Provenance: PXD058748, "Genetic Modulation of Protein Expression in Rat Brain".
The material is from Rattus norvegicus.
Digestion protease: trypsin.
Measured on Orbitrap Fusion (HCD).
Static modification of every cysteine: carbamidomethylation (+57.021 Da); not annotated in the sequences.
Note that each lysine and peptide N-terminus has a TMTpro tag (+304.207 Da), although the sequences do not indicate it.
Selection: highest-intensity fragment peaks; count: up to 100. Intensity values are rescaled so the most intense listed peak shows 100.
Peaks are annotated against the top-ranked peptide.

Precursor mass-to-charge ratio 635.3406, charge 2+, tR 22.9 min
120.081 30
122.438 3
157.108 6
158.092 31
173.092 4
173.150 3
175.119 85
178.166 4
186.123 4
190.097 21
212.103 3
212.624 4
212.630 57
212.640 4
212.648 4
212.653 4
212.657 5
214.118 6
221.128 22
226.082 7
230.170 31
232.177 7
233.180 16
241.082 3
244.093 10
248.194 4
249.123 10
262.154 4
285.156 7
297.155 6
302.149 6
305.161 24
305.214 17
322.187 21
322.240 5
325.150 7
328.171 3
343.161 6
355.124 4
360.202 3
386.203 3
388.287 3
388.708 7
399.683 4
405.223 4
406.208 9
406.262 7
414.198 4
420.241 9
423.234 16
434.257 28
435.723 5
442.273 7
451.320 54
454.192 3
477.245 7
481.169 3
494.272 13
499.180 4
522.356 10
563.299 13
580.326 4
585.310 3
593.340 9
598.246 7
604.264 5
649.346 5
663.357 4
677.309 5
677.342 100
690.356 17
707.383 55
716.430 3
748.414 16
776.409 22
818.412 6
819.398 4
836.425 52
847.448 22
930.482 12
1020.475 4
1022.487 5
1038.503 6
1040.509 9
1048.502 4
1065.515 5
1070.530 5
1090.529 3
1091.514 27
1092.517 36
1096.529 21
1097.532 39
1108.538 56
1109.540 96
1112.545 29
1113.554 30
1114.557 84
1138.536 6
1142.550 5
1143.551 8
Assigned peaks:
- b3, 677.342
- y1, 175.119
- y6, 707.383
- y7, 836.425
- y1-NH3, 158.092
- imm. F, 120.081
- b1, 434.257
- y2-NH3, 305.161
- b4, 776.409
- b5, 847.448
- y2, 322.187
- intact tag, 305.214
- y6-NH3, 690.356
- y3, 423.234
- a4, 748.414
- y4, 494.272
- b2, 563.299
- b6-H2O, 930.482
- y3-NH3, 406.208
- y5, 593.340
- a1, 406.262
- internal ENV-H2O, 325.150
- y4-NH3, 477.245
- internal NVA, 285.156
- y7-H2O, 818.412
- y1-H2O, 157.108
- internal ENV, 343.161
- a3, 649.346
- y3-H2O, 405.223
- y7-NH3, 819.398
- internal ENVA, 414.198
- internal NVAT, 386.203
Sequence: EENVATFR 99%
PTMs: only the fixed ones; Chemical formula: C49[13C]7H89N13[15N]2O18; Bonds covered: 7 of 7